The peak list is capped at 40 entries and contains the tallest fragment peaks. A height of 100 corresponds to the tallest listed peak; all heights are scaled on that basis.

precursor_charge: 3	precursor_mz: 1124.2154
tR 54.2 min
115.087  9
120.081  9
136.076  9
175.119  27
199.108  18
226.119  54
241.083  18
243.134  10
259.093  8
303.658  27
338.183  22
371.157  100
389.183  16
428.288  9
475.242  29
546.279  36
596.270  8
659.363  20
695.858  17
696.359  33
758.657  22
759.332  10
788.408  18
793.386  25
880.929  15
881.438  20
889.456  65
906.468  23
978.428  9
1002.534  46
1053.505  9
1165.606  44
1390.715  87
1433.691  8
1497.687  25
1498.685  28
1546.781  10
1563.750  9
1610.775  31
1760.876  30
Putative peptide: LAQDDLHIM(+15.99)DSLELPTGDPQYLTELAHYR - secure, 99%
Error: +1.7 ppm | Matched intensity: 84% | Bonds covered: 15 of 28 | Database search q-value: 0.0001
Peak labels: 371.157 int PTGD | 1390.715 y11 | 889.456 y7 | 226.119 int PQ | 1002.534 y8 | 1165.606 y9 | 546.279 y4 | 1610.775 b14 | 1760.876 y15 | 475.242 y3 | 1498.685 b13+i | 175.119 y1 | 1497.687 b13 | 793.386 b7 | 906.468 b8 | 338.183 y2 | 881.438 y15^2+i | 659.363 y5 | 788.408 y6 | 199.108 int PT | 695.858 y11^2 | 389.183 int PQY | 880.929 y15^2 | 1546.781 b14-CH4SO | 243.134 int LE | 1053.505 b9 | 136.076 imm(Y) | 596.270 int PTGDPQ | 1433.691 b13-CH4SO

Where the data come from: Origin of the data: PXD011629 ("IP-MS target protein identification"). Antibody cross-linked to CNBr-activated Sepharose 4B, pull-down from membrane or nuclear extracts; target band excised from Coomassie-stained SDS-PAGE, in-gel digested; LC-MS/MS on Q Exactive or LTQ Orbitrap Velos. Sample details: material: SDS-PAGE gel band of immunoprecipitate; treatment: immunoprecipitation with monoclonal antibody; extract: antibody pull-down, in-gel digest. Proteins were subjected to digestion with trypsin. Ions fragmented via HCD.